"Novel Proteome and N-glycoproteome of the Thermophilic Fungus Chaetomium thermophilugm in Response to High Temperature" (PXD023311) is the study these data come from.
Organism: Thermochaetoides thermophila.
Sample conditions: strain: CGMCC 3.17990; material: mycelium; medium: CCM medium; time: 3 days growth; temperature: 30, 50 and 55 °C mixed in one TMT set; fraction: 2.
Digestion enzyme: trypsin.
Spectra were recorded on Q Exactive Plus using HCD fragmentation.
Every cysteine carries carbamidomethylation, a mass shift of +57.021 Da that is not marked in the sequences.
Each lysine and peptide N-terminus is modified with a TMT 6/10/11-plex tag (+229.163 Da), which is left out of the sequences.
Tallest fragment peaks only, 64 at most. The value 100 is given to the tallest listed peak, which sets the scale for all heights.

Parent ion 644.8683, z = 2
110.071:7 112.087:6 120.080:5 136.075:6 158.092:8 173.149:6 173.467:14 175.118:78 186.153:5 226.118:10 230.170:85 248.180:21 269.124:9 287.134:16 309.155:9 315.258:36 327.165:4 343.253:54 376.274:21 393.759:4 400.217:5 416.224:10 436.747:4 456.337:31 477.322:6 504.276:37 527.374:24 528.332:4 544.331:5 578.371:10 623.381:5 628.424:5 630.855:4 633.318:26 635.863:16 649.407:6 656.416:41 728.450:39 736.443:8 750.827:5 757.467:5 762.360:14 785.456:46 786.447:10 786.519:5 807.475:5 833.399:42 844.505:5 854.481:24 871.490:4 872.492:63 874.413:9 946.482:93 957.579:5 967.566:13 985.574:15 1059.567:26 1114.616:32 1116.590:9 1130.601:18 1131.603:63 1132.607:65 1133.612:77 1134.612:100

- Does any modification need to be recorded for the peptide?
  No, nothing to report.

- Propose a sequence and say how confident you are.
  IIAEESIER
Match probability: 99%
Could also be: nothing close

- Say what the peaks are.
  y_1 175.118, y_4 504.276, y_5 633.318, y_6 762.360, y_7 833.399, y_8 946.482, b_1 343.253, b_2 456.337, b_3 527.374, b_4 656.416, b_5 785.456, b_6 872.492, b_7 985.574, b_8 1114.616, y_1-NH3 158.092, y_2-NH3 287.134, y_3-NH3 400.217, b_6-H2O 854.481, b_7-H2O 967.566, a_1 315.258, a_4 628.424, a_5 757.467, a_7 957.579, p-H2O++ 635.863, imm(R-NH3) 112.087, whole tag 230.170

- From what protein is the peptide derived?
  3'(2'),5'-bisphosphate nucleotidase (CTHT_0019330, G0S319, Chaetomium thermophilum), residues 108 to 116.

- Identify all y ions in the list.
  y1, y4, y5, y6, y7 and y8.

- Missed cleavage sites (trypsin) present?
  None present.

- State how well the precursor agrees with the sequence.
  Expected m/z 644.8691; deviation -1.3 ppm.